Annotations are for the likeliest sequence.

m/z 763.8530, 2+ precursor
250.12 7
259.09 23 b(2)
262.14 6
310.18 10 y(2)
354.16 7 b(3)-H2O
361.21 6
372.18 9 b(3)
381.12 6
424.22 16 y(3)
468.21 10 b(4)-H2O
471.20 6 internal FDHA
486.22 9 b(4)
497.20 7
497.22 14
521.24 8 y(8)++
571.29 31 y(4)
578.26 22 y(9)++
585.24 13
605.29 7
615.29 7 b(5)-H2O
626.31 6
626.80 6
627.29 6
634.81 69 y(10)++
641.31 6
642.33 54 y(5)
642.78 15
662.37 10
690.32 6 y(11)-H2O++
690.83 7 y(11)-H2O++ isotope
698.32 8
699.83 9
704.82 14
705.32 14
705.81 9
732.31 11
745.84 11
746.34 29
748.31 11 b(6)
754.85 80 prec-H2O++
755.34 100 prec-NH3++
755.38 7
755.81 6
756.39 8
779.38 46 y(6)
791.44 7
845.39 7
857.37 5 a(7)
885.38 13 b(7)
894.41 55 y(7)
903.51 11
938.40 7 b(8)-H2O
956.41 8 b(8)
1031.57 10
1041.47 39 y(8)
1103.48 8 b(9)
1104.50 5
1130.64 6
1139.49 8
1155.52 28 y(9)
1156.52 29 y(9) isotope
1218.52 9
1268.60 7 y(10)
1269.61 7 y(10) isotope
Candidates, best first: {"EELNFDHAFNYK": "confident"}
Mass error: +5.0 ppm | Cleavages seen: 9 of 11 | Order not shown by the fragments: Y11-K12

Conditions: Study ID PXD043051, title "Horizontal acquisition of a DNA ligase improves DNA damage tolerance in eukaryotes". Taxon: Adineta vaga. Recorded for this sample: material: whole animal soluble protein extract. Digestion: trypsin. The instrument in this experiment was timsTOF Pro.